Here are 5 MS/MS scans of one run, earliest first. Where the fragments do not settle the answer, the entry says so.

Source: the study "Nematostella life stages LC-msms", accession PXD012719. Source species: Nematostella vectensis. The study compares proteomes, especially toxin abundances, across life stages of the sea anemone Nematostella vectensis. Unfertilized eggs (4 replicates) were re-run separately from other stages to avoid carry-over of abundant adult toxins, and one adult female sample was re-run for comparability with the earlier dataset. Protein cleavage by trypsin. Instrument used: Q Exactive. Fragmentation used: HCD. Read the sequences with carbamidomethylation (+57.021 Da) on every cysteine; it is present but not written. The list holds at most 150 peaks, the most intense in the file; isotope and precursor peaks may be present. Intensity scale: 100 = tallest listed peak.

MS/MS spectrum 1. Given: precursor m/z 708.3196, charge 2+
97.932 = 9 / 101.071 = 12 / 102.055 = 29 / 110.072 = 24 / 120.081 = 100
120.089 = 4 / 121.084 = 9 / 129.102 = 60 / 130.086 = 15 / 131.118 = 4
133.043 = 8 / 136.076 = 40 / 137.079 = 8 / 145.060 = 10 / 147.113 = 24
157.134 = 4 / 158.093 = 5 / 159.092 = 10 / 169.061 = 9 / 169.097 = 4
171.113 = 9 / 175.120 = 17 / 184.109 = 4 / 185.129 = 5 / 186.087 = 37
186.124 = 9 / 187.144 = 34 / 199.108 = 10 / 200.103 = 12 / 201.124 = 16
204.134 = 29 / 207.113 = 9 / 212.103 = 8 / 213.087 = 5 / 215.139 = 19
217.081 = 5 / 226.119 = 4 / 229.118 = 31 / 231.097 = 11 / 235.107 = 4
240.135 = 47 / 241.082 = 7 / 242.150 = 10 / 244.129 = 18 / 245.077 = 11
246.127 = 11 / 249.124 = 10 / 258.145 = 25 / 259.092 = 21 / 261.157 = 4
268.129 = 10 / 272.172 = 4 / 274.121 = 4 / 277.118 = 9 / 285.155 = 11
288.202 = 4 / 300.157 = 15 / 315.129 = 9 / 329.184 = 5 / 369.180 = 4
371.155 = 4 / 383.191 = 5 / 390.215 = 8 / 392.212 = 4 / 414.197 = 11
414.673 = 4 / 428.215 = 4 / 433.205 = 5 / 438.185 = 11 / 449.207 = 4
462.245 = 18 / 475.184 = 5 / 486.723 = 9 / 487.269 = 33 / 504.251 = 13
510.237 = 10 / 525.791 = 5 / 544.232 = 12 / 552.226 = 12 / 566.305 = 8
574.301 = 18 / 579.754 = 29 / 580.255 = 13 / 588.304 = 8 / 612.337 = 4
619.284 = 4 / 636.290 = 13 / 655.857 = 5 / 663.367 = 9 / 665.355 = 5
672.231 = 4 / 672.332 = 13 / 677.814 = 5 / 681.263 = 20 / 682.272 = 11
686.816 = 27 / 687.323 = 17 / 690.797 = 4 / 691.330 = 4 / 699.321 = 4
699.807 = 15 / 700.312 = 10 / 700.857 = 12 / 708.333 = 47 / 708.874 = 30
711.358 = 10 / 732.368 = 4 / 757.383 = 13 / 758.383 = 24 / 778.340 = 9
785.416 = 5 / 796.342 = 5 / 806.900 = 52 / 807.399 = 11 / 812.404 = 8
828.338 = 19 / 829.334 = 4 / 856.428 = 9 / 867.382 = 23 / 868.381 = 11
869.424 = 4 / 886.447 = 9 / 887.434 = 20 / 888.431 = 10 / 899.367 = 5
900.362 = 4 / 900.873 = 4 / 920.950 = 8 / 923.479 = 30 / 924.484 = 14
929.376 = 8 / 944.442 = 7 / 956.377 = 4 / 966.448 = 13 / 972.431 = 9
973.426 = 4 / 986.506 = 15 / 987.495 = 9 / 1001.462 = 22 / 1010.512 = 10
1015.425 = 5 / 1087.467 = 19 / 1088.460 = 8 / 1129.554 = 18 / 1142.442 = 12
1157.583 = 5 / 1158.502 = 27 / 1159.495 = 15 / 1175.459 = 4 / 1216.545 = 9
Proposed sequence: [+43.0058]-TIADCTHSPWGK
How sure: strong, 85%
Competing matches: none of these (very weak, 15%)
Formula: C60H90N18O20S
Calculated mass: 1414.6299 Da
Precursor error: -3.7 ppm
What each peak is: imm H 110.07 | y1-H2O 129.10 | y1-NH3 130.09 | imm C(cam) 133.04 | b1 145.06 | y1 147.11 | imm W 159.09 | y2-H2O 186.12 | y2 204.13 | b2-H2O 240.14 | b2 258.15 | internal IAD 300.16 | b3 329.18 | y3 390.22 | y8++ 486.72 | y4 487.27 | y9++ 544.23 | y5 574.30 | y10++ 579.75 | y10++ 13C 580.26 | y11++ 636.29 | precursor-H2O++ 699.32 | precursor-NH3++ 699.81 | precursor-NH3++ 13C 700.31 | y6 711.36 | y7 812.40 | b8 929.38 | y8 972.43 | y8 13C 973.43 | y9 1087.47 | y10 1158.50 | y10 13C 1159.50

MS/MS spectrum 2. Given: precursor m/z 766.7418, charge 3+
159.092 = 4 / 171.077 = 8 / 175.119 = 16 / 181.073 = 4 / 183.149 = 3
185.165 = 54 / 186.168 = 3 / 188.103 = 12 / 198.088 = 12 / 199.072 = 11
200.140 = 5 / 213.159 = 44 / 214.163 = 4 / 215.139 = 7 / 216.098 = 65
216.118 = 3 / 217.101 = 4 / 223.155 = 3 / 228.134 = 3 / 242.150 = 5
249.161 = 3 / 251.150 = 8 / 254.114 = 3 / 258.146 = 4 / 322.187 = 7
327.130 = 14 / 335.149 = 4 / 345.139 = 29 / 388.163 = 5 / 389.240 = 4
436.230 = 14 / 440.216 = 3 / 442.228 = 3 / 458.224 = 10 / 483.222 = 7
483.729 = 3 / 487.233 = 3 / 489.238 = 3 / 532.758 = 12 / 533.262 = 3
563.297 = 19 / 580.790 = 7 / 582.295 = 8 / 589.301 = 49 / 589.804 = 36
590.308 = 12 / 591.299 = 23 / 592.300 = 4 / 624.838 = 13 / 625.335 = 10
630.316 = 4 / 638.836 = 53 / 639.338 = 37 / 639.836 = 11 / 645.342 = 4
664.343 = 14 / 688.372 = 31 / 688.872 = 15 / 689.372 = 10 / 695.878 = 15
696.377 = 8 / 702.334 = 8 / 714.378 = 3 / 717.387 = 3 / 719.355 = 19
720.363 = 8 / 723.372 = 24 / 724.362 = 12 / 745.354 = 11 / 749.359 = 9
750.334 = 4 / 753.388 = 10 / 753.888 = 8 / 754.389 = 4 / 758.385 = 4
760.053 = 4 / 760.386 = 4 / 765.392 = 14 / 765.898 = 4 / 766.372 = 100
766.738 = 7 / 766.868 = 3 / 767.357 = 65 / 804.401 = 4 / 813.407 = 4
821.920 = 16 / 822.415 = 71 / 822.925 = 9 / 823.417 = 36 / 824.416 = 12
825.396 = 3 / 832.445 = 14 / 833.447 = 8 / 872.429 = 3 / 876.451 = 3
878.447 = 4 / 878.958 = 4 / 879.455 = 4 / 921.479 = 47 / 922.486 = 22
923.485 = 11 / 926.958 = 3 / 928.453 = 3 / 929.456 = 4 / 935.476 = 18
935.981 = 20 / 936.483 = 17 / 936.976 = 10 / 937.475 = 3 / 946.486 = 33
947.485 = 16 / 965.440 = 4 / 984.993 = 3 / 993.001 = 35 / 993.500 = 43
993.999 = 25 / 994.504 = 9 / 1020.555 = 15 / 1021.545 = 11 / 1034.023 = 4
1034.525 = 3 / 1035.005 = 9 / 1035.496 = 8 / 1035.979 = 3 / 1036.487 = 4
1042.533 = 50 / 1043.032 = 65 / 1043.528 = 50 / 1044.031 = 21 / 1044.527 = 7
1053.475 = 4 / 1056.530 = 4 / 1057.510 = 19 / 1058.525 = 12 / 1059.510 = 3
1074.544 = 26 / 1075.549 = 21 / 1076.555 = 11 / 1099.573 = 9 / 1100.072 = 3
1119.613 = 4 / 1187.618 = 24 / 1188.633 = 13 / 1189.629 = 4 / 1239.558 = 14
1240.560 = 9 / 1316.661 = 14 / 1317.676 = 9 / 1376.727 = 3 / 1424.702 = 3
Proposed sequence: VLVDNLHDRDVVVGTTGMLSR at M+2
How sure: very strong, 99%
Competing matches: none in contention
Formula: C97H166N30O32S
Calculated mass: 2295.2005 Da
What each peak is: y1 175.12 | a2 185.17 | a2 13C 186.17 | internal NL-CO 200.14 | b2 213.16 | b2 13C 214.16 | internal LH-CO 223.16 | internal NL 228.13 | internal LH 251.15 | internal VGT 258.15 | internal LVDN 442.23 | y5 563.30 | b10-NH3++ 580.79 | b10++ 589.30 | b10++ 13C 589.80 | b10++ 13C2 590.31 | b11-NH3++ 630.32 | b11++ 638.84 | b11++ 13C 639.34 | b11++ 13C2 639.84 | y6 664.34 | b12++ 688.37 | b12++ 13C 688.87 | b12++ 13C2 689.37 | y13++ 695.88 | y13++ 13C 696.38 | y14++ 753.39 | y14++ 13C 753.89 | y14++ 13C2 754.39 | y8-H2O 804.40 | y15-NH3++ 813.41 | y15++ 821.92 | y8 822.42 | y8 13C 823.42 | y8 13C2 824.42 | y16++ 878.45 | y9 921.48 | y9 13C 922.49 | y9 13C2 923.49 | y17-NH3++ 926.96 | y17++ 935.48 | y17++ 13C 935.98 | y17++ 13C2 936.48 | y18++ 993.00 | y18++ 13C 993.50 | y18++ 13C2 994.00 | y18++ 13C3 994.50 | y10 1020.56 | y19-NH3++ 1034.02 | y19-NH3++ 13C 1034.53 | y19++ 1042.53 | y19++ 13C 1043.03 | y19++ 13C2 1043.53 | y19++ 13C3 1044.03 | y11 1119.61

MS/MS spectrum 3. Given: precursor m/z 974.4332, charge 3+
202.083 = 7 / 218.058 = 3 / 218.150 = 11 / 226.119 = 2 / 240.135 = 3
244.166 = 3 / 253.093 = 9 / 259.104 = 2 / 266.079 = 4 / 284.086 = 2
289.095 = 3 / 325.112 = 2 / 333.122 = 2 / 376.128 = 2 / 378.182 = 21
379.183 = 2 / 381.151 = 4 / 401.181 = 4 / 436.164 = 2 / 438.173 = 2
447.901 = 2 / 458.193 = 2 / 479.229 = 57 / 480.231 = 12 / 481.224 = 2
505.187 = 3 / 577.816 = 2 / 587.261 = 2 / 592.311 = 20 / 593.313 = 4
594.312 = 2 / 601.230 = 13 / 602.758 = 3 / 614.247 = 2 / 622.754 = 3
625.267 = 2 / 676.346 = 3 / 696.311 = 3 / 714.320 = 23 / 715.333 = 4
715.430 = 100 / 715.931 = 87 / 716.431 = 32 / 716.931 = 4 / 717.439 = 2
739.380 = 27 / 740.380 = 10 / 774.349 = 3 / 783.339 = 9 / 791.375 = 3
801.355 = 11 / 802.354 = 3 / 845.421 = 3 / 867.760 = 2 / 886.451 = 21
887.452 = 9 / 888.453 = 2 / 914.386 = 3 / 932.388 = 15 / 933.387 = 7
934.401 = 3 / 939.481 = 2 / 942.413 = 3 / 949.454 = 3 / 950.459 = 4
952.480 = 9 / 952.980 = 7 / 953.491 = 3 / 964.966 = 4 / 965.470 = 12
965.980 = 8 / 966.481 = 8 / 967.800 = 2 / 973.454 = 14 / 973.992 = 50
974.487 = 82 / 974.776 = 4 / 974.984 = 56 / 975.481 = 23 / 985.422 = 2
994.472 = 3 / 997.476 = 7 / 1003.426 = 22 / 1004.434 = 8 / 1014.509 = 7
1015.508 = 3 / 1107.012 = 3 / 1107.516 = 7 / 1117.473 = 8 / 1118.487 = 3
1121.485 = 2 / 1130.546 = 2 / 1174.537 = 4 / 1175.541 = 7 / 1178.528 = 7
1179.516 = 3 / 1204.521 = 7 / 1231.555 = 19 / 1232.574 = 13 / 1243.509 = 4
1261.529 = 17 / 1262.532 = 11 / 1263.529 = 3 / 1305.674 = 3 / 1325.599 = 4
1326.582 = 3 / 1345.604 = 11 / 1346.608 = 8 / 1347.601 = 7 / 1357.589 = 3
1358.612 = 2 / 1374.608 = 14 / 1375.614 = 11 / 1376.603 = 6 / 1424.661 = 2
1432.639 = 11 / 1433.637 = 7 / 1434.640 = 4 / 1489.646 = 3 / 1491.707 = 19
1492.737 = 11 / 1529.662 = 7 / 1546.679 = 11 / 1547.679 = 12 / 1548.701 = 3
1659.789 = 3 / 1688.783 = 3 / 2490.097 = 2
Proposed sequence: HDGAGYLSMANSGINSNGCQFFITCAK at M+1
How sure: very strong, 98%
Competing matches: none in contention
Formula: C123H186N36O41S3
Calculated mass: 2919.2738 Da
What each peak is: internal NS 202.08 | internal GC 218.06 | y2 218.15 | b2 253.09 | internal NSG 259.10 | internal CQ 289.10 | internal TCA 333.12 | y3 378.18 | y3 13C 379.18 | b4 381.15 | b8++ 401.18 | internal CQF 436.16 | b5 438.17 | y4 479.23 | y4 13C 480.23 | y5 592.31 | y5 13C 593.31 | y5 13C2 594.31 | b6 601.23 | b12++ 602.76 | b13-NH3++ 622.75 | b7-H2O 696.31 | b7 714.32 | y6 739.38 | y6 13C 740.38 | b8-H2O 783.34 | b8 801.36 | b8 13C 802.35 | y7 886.45 | y7 13C 887.45 | y7 13C2 888.45 | b9-H2O 914.39 | b9 932.39 | b9 13C 933.39 | b10-H2O 985.42 | y8-NH3 997.48 | b10 1003.43 | b10 13C 1004.43 | y8 1014.51 | y8 13C 1015.51 | b11 1117.47 | y9 1174.54 | y9 13C 1175.54 | y10 1231.56 | b13-H2O 1243.51 | b13 1261.53 | b13 13C 1262.53 | b13 13C2 1263.53 | y25-H2O++ 1325.60 | y11 1345.60 | a14 1346.61 | a14 13C 1347.60 | b14-NH3 1357.59 | b14 1374.61 | b14 13C 1375.61 | y12 1432.64 | y12 13C 1433.64 | y12 13C2 1434.64 | y13-NH3 1529.66 | y13 1546.68 | y13 13C 1547.68

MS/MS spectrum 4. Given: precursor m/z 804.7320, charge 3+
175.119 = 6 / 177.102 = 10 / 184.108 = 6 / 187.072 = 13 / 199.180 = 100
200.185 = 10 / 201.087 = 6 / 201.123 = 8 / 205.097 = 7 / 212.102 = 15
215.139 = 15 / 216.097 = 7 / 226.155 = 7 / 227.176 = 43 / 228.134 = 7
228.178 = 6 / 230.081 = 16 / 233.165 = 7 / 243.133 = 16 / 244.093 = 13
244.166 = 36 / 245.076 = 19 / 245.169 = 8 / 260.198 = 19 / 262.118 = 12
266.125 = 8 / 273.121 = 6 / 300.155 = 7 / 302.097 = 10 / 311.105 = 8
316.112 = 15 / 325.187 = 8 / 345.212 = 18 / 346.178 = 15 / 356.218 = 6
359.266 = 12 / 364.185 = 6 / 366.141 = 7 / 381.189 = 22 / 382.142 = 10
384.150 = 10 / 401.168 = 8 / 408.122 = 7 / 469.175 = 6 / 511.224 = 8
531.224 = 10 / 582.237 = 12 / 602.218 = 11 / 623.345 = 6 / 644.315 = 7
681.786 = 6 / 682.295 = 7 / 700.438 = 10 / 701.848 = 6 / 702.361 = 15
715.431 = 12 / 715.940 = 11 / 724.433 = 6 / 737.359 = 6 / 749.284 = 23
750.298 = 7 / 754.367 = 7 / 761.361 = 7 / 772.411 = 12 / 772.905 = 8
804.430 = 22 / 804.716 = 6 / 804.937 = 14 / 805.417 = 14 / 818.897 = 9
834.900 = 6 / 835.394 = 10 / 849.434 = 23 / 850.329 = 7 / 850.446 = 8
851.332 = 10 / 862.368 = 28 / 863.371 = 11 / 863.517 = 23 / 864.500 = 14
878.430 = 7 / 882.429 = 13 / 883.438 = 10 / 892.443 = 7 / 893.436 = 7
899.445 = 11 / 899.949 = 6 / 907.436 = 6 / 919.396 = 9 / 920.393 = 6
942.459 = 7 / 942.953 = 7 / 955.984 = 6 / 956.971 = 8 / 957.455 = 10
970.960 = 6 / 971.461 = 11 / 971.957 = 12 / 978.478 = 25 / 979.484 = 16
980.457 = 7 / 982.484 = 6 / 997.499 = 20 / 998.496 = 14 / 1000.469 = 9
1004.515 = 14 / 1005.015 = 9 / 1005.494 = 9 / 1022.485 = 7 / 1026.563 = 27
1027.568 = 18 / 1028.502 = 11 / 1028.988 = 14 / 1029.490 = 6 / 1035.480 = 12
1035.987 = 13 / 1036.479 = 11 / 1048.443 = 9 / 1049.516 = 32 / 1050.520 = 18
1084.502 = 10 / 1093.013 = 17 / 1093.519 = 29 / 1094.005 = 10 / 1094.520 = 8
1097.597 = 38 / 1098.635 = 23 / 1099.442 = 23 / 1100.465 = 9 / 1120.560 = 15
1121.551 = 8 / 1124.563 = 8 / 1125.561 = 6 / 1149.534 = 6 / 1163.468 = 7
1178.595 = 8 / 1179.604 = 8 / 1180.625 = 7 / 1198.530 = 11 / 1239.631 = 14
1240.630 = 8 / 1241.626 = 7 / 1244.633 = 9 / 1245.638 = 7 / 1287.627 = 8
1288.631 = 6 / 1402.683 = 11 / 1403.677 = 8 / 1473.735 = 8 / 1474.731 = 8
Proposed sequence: LLEGSQFYAYGGKPFCVLHGAP at M+1
How sure: moderate, 75%
Competing matches: LLEGSQ[+0.9840]FYAYGGKPFCVLHGAP (very weak, 15%)
What each peak is, assuming the first: a2 199.18 | a2 13C 200.19 | b2 227.18 | b2 13C 228.18 | b3 356.22 | y4 381.19 | y13++ 701.85 | y14++ 737.36 | y15++ 818.90 | y16++ 892.44 | y9 997.50 | y9 13C 998.50 | y19++ 1028.50 | y20-NH3++ 1084.50 | y20++ 1093.01 | y20++ 13C 1093.52 | y12 1239.63 | y12 13C 1240.63 | y12 13C2 1241.63 | y13 1402.68 | y13 13C 1403.68 | y14 1473.74 | y14 13C 1474.73

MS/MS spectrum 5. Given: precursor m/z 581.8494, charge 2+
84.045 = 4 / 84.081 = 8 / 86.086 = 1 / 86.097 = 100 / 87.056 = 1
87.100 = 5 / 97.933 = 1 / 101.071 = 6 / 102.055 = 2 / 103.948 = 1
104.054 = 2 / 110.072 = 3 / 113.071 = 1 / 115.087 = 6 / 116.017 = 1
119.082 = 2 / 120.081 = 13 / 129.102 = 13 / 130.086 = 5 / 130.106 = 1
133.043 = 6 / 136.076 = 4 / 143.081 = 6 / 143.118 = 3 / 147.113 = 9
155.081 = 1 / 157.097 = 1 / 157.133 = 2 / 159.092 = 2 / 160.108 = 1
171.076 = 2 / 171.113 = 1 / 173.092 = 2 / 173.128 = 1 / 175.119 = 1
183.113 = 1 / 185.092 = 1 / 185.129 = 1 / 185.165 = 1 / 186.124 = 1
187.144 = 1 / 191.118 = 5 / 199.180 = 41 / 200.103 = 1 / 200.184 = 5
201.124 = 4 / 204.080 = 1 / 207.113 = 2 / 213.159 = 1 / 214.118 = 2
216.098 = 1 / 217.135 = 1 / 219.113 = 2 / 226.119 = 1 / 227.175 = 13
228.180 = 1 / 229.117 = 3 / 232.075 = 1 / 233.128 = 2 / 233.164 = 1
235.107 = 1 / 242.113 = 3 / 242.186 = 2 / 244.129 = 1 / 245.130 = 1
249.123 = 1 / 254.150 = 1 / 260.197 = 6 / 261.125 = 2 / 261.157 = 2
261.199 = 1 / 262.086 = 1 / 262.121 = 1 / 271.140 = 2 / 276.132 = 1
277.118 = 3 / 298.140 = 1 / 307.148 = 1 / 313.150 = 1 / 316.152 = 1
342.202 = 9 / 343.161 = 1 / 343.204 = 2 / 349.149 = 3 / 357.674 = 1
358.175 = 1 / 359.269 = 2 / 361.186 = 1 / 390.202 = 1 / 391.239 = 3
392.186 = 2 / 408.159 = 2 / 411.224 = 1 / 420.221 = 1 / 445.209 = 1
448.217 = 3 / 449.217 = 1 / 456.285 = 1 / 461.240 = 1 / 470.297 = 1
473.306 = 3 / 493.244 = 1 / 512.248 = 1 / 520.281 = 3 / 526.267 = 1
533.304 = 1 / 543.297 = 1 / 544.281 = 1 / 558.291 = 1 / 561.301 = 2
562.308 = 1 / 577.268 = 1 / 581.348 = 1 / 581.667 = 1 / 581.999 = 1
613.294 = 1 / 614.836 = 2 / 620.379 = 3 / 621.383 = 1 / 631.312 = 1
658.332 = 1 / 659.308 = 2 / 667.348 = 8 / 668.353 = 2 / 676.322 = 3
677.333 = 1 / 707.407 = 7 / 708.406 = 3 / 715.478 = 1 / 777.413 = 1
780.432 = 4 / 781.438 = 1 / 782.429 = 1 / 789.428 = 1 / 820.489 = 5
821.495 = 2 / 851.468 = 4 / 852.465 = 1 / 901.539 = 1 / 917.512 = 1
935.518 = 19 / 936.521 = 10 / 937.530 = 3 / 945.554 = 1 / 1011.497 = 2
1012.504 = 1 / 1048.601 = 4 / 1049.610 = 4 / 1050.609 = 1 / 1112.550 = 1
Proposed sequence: ILDLSFNVIK at M+1
How sure: very strong, 99%
Competing matches: none in contention
Formula: C55H92N12O15
Calculated mass: 1160.6805 Da
What each peak is: imm K-NH3 84.08 | imm L/I 86.10 | imm N 87.06 | imm L/I 13C 87.10 | imm F 120.08 | y1-H2O 129.10 | y1-NH3 130.09 | y1-H2O 13C 130.11 | y1 147.11 | internal LS-CO 173.13 | internal LS-H2O 183.11 | internal VI-CO 185.17 | internal NV-CO 186.12 | a2 199.18 | a2 13C 200.18 | internal LS 201.12 | internal SF-CO 207.11 | internal VI 213.16 | internal NV 214.12 | b2 227.18 | b2 13C 228.18 | internal LD 229.12 | internal SF 235.11 | y2-H2O 242.19 | y2 260.20 | y2 13C 261.20 | internal FN 262.12 | internal DLS-H2O 298.14 | internal DLS 316.15 | b3 342.20 | b3 13C 343.20 | internal SFN 349.15 | y3 359.27 | internal FNV 361.19 | internal SFNV 448.22 | internal SFNV 13C 449.22 | y4-NH3 456.29 | y4 473.31 | precursor++ 581.35 | y5 620.38 | y5 13C 621.38 | y6 707.41 | y6 13C 708.41 | y7 820.49 | y7 13C 821.50 | y8-H2O 917.51 | y8 935.52 | y8 13C 936.52 | y8 13C2 937.53 | y9 1048.60 | y9 13C 1049.61 | y9 13C2 1050.61